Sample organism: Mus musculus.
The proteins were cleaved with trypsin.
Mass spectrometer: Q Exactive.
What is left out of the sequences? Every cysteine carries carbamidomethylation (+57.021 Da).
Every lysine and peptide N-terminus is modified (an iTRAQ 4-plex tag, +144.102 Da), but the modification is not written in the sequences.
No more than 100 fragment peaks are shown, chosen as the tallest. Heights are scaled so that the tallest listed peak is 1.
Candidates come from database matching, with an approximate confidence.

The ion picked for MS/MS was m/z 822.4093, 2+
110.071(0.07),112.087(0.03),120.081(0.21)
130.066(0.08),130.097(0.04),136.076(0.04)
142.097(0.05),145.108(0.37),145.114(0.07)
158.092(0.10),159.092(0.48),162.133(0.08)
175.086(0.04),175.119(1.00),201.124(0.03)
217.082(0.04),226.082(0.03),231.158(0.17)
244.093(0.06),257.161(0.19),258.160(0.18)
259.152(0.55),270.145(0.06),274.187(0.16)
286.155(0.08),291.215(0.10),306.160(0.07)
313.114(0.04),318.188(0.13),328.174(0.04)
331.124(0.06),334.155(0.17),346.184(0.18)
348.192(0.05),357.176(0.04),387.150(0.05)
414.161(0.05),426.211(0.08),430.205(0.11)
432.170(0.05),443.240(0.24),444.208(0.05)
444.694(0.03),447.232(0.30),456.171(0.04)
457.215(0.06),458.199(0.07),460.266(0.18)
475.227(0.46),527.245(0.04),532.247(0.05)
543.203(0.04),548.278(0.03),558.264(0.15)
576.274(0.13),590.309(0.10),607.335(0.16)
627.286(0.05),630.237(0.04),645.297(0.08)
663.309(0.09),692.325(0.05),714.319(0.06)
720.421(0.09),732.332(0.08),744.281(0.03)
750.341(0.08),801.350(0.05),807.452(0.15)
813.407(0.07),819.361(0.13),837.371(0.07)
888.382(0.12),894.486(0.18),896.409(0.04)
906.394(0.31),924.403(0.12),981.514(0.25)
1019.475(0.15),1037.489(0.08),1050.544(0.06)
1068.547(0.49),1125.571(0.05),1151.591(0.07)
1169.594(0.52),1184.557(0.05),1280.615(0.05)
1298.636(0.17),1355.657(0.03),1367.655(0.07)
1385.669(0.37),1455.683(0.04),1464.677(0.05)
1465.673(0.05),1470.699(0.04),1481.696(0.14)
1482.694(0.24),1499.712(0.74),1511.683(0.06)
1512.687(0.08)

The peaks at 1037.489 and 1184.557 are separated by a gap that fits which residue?
They sit 147.068 apart, and that matches phenylalanine (F) (residue mass 147.068).

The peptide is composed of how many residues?
A total of 13 residues.

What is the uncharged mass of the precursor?
1642.804 Da, i.e. (m/z − 1.00728) × 2.

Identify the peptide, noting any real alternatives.
NSETSSSSLFWVR [99%]

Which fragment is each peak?
175.119: y1
259.152: b1
1169.594: y10
1068.547: y9
159.092: imm W
475.227: b3
145.108: intact tag
1385.669: y12
906.394: b8-18
447.232: a3
981.514: y8
443.240: y3-17
120.081: imm F
257.161: y2-17
894.486: y7
258.160: internal WV-28
460.266: y3
346.184: b2
231.158: a1
334.155: internal FW
1298.636: y11
607.335: y4
274.187: y2
807.452: y6
1019.475: b9-18
558.264: b4-18
318.188: a2
576.274: b4
819.361: b7-18
924.403: b8
158.092: y1-17
590.309: y4-17
720.421: y5
663.309: b5
286.155: internal WV
750.341: b6
645.297: b5-18
732.332: b6-18
1037.489: b9
813.407: prec-18(2+)
837.371: b7
1151.591: y10-18
306.160: internal FW-28
1367.655: y12-18
458.199: b3-17
1050.544: y9-18
457.215: b3-18
348.192: internal SLF
1184.557: b10
328.174: b2-18
896.409: a8
217.082: internal SE
201.124: internal SL
548.278: a4
112.087: imm R-17

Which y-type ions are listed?
y1, y2, y3, y4, y5, y6, y7, y8, y9, y10, y11 and y12.

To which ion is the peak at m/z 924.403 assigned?
m/z 924.403 is due to b8, that is, the first 8 residues (NSETSSSS), charge 1+.

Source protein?
Flavin-containing monooxygenase (Gm4846, B2RWH8), residues 505 to 517.

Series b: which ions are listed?
b1, b2, b3, b4, b5, b6, b7, b8, b9 and b10.